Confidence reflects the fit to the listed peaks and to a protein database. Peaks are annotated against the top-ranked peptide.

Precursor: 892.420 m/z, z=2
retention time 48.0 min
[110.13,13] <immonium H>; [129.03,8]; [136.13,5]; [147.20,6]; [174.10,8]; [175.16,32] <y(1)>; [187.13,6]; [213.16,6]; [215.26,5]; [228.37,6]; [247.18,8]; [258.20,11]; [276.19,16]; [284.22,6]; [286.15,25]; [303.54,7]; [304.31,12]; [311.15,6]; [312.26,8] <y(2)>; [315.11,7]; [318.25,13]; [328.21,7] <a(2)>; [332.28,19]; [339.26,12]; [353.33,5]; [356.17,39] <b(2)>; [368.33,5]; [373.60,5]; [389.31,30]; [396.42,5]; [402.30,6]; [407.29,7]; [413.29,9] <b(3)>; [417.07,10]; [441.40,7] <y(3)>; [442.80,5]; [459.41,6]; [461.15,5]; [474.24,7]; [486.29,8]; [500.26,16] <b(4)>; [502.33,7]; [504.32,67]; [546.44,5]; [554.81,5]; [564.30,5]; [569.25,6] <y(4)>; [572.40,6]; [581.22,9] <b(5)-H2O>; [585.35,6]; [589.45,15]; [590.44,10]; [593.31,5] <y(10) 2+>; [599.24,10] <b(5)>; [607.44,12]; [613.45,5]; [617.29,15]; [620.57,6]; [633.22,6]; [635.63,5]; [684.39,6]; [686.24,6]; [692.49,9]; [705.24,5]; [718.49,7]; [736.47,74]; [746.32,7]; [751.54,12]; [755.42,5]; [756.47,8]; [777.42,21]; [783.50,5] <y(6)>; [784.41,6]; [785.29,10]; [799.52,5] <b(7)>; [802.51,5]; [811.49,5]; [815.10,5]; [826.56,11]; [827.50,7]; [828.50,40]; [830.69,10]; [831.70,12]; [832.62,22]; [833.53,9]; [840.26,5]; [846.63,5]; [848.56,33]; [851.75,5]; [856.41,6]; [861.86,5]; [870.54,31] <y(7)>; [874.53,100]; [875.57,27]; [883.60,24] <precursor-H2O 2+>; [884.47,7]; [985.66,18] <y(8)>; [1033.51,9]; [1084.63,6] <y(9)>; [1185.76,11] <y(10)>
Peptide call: W[Dioxidation]HGSVTVDSTIQEHR (confidence 0.45) or W[Dioxidation]HGSVTVDSTLQEHR (confidence 0.45)
Leucine and isoleucine cannot be told apart here.

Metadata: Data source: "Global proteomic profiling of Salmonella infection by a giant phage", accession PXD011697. Recorded for this sample: organism: Salmonella enterica serovar Typhimurium; material: cells; medium: M9CA medium with glucose. Digest: trypsin. MS/MS acquired on Orbitrap Fusion Lumos. MS2 resolution: low (0.5 m/z tolerance).